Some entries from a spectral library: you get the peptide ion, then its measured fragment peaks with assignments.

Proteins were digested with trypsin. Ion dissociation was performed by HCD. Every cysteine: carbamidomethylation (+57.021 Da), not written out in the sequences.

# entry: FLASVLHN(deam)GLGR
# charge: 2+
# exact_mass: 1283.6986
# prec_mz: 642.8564
#MZ, INTENSITY, Annotation
101.071, 5.1, 
110.072, 16.8, Imm-H
120.081, 77.7, Imm-F
129.102, 16.1, 
130.087, 5.3, 
136.076, 22.1, 
147.113, 9.4, 
157.134, 5.2, internal LA-CO
159.077, 5.9, internal AS
159.092, 6.6, 
159.113, 5.5, internal SV-CO
173.129, 4.5, 
175.119, 19.1, y1+
185.129, 4.1, internal LA
187.108, 6.0, internal SV
197.129, 4.6, 
199.181, 4.8, 
200.103, 4.0, 
215.087, 5.5, 
215.112, 29.6, y2-NH3+
215.124, 18.6, 
215.138, 3.0, 
232.141, 5.3, y2+
233.165, 100.0, a2+
240.134, 17.2, internal ASV-H2O
243.109, 4.5, 
251.151, 5.3, internal LH
254.150, 5.0, internal LAS-H2O
258.146, 7.1, internal ASV
261.160, 65.2, b2+
272.160, 4.7, internal LAS
295.185, 4.8, 
303.680, 4.1, 
314.147, 4.9, 
316.166, 6.4, 
327.670, 10.6, y6++
330.182, 5.0, 
332.196, 16.0, b3+
371.229, 7.2, internal LASV
384.212, 10.9, y7++
387.203, 4.2, 
401.218, 16.9, b4-H2O+
402.246, 94.6, y4+
419.229, 8.7, b4+
429.251, 10.2, 
471.268, 4.5, 
475.241, 4.7, 
477.262, 11.7, y9++
490.303, 5.7, 
499.264, 7.0, 
500.247, 5.7, y5-NH3+
500.288, 8.9, b5-H2O+
512.780, 8.3, y10++
517.273, 71.1, y5+
546.279, 6.2, 
654.332, 75.0, y6+
693.450, 4.9, 
767.416, 65.3, y7+
865.441, 8.3, 
866.486, 19.5, y8+
953.518, 34.9, y9+
1006.543, 4.3, y10-H2O+
1024.554, 64.2, y10+
1031.563, 3.2, 
$$$$
Confidence: high, 99%

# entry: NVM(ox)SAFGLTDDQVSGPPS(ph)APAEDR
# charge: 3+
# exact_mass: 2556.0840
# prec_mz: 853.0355
#MZ, INTENSITY, Annotation
120.081, 4.3, Imm-F
127.087, 19.8, internal GP-CO
129.102, 4.5, 
129.403, 4.2, 
136.076, 18.0, 
155.082, 4.7, internal GP
173.129, 5.9, 
175.119, 28.9, y1+
185.093, 4.4, 
186.124, 22.7, a2+
214.119, 7.0, b2+
214.154, 100.0, 
214.167, 37.6, 
217.064, 4.3, 
218.697, 4.2, 
228.135, 14.0, internal QV
229.999, 4.1, 
231.061, 5.3, internal DD
288.203, 4.6, 
290.146, 16.9, y2+
303.660, 16.6, 
332.109, 6.0, internal TDD
341.705, 4.8, 
361.155, 16.2, b3+
392.193, 4.9, 
415.479, 4.4, 
419.191, 4.4, y3+
460.168, 6.8, internal TDDQ
461.225, 15.8, y9-H3PO4++
501.213, 20.0, b5-H2O+
510.213, 24.1, y9++
587.280, 42.2, y5+
587.666, 4.6, 
658.315, 18.5, y6+
666.295, 5.6, b6+
670.317, 5.2, 
727.336, 8.4, y7-H3PO4+
824.391, 40.4, y8-H3PO4+
825.312, 5.2, y7+
836.396, 7.2, b8+
921.441, 20.5, y9-H3PO4+
978.465, 24.3, y10-H3PO4+
1019.415, 7.3, y9+
1065.495, 57.5, y11-H3PO4+
1163.475, 6.9, y11+
1200.739, 4.9, 
1236.596, 6.8, 
$$$$
Confidence: high, 99%

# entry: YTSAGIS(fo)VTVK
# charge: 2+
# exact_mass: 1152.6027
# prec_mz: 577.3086
#MZ, INTENSITY, Annotation
110.072, 15.2, 
119.049, 6.2, 
120.081, 8.4, 
129.102, 12.1, y1-H2O+
130.086, 6.9, y1-NH3+
131.081, 6.4, internal SA-CO
136.076, 100.0, Imm-Y
143.118, 4.1, 
147.113, 16.0, y1+
159.077, 5.7, internal SA
171.077, 6.1, 
171.149, 8.0, 
175.087, 4.7, 
175.119, 5.1, 
183.150, 6.1, 
192.102, 68.7, 
202.087, 7.9, 
211.144, 9.1, 
214.217, 17.3, 
214.230, 10.9, 
216.098, 6.9, internal SAG
230.081, 6.4, 
232.140, 4.3, 
237.124, 46.8, a2+
239.114, 3.9, 
242.114, 4.8, 
244.166, 13.3, 
246.181, 8.4, y2+
247.108, 19.8, b2-H2O+
265.118, 20.7, b2+
301.187, 3.8, 
313.186, 5.9, 
316.129, 7.3, 
334.139, 12.7, b3-H2O+
341.181, 6.4, 
347.229, 17.9, y3+
355.070, 7.9, 
384.188, 4.7, 
398.203, 4.3, 
446.298, 4.3, y4+
465.292, 5.1, 
487.288, 25.0, 
493.288, 18.4, 
496.361, 8.5, 
561.325, 9.6, y5+
586.355, 7.7, 
670.387, 8.8, 
674.409, 5.8, y6+
684.404, 4.6, 
691.387, 4.6, 
703.432, 4.3, 
719.383, 11.5, 
731.430, 21.1, y7+
748.408, 4.7, 
796.493, 11.5, 
802.468, 10.7, y8+
828.455, 4.2, 
833.426, 9.5, 
843.498, 7.1, 
861.506, 5.2, 
889.499, 27.5, y9+
906.479, 4.5, 
957.501, 6.5, 
990.544, 8.2, y10+
$$$$
Confidence: fairly high, 90%

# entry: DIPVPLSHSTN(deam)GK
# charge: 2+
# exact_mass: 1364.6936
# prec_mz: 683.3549
#MZ, INTENSITY, Annotation
102.056, 5.1, 
110.072, 30.5, Imm-H
120.081, 24.8, 
129.103, 43.3, y1-H2O+
130.086, 15.5, y1-NH3+
136.076, 76.1, 
147.113, 31.9, y1+
159.077, 5.7, 
167.082, 6.3, 
169.134, 100.0, 
173.092, 4.7, 
173.129, 13.2, 
175.119, 32.4, 
183.150, 17.4, 
185.092, 6.0, 
197.129, 48.0, 
200.103, 4.9, 
201.087, 15.4, 
201.124, 72.1, a2+
204.135, 18.9, y2+
211.144, 6.5, 
212.139, 5.2, 
225.123, 4.7, 
226.118, 5.5, 
227.103, 4.8, 
229.119, 18.4, b2+
240.135, 17.0, 
242.150, 5.7, 
249.160, 34.4, 
251.151, 11.9, 
255.146, 7.2, 
258.144, 11.7, 
260.197, 7.5, 
272.173, 6.2, 
277.155, 19.7, 
300.156, 13.6, 
326.170, 28.4, b3+
338.182, 6.3, internal LSH
352.198, 5.6, 
355.071, 6.0, 
359.028, 16.8, 
369.225, 17.4, 
400.162, 5.1, 
429.089, 12.7, 
435.236, 5.3, internal PLSH
471.239, 25.9, y9++
507.240, 5.4, y5+
554.306, 38.0, 
590.808, 6.5, 
669.330, 18.4, 
731.328, 23.5, y7+
738.341, 24.9, 
760.220, 7.3, 
768.398, 15.0, 
800.386, 5.3, 
839.440, 12.5, 
871.428, 12.1, 
923.459, 12.8, y9-H2O+
926.470, 24.0, 
941.469, 88.7, y9+
945.505, 5.5, 
1009.499, 6.6, 
1089.531, 22.5, 
1137.581, 12.9, y11+
$$$$
Confidence: fairly high, 90%